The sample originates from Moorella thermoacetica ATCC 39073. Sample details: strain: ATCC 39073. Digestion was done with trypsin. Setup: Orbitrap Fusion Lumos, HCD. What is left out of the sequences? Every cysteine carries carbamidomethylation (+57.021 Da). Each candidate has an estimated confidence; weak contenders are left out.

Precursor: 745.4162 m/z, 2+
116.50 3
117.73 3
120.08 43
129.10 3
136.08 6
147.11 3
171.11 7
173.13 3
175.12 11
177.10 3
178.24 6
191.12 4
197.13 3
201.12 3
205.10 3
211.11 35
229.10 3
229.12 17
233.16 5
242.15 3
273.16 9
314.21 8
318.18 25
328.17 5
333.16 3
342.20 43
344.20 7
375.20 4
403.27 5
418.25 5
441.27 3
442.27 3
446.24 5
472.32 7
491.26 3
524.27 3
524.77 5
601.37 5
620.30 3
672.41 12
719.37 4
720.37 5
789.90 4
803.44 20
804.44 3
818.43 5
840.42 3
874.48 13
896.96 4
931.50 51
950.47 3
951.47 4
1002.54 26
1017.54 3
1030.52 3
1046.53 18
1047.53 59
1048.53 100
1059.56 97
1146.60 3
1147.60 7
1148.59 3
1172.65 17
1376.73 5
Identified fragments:
120.08  Imm-F
171.11  b2
175.12  y1
177.10  internal GF-CO
205.10  internal GF
242.15  internal LGA
318.18  b3
375.20  internal GFLG
472.32  y4
601.37  y5
672.41  y6
803.44  y7
874.48  y8
931.50  y9
1002.54  y10
1059.56  y11
1172.65  y12
1376.73  y14
Suggested sequence: IGFLGAGAMAEALIR - 0.99
Calculated monoisotopic mass: 1488.8123 Da
Mass error: +3.7 ppm
Share of listed intensity explained: 45%
Backbone bonds with an ion: 12 of 14
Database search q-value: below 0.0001